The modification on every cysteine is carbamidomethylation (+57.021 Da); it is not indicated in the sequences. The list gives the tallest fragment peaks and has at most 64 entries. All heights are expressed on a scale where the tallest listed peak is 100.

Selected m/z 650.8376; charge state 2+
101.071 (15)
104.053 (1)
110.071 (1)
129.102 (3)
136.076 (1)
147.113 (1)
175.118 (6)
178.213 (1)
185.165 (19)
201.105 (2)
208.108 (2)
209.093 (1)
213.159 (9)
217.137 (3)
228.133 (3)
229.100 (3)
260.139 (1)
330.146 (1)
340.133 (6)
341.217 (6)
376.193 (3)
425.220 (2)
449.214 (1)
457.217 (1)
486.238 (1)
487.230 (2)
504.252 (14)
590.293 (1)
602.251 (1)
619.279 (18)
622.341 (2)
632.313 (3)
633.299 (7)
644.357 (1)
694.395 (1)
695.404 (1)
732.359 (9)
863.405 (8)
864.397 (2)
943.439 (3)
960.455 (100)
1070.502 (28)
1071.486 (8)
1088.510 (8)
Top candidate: IVQPMIDQSNR (99%)
Modified residues: none; Explained intensity: 84%; Backbone bonds with an ion: 8 of 10; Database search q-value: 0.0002; Residues whose order the peaks leave open: I1-V2, S9-N10
Matched peaks: 101.071 imm Q, 104.053 imm M, 175.118 y1, 185.165 a2, 201.105 internal-PM-CO, 213.159 b2, 228.133 internal-VQ, 229.100 internal-PM, 341.217 b3, 376.193 y3, 486.238 y4-H2O, 487.230 y4-NH3, 504.252 y4, 602.251 y5-NH3, 619.279 y5, 732.359 y6, 863.405 y7, 960.455 y8, 1070.502 y9-H2O, 1071.486 y9-NH3, 1088.510 y9

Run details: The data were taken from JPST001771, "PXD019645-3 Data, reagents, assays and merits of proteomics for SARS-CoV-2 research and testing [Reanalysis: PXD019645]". Sample details: material: cells. Enzyme used for proteolysis: trypsin. Spectrometer: Orbitrap Fusion Lumos.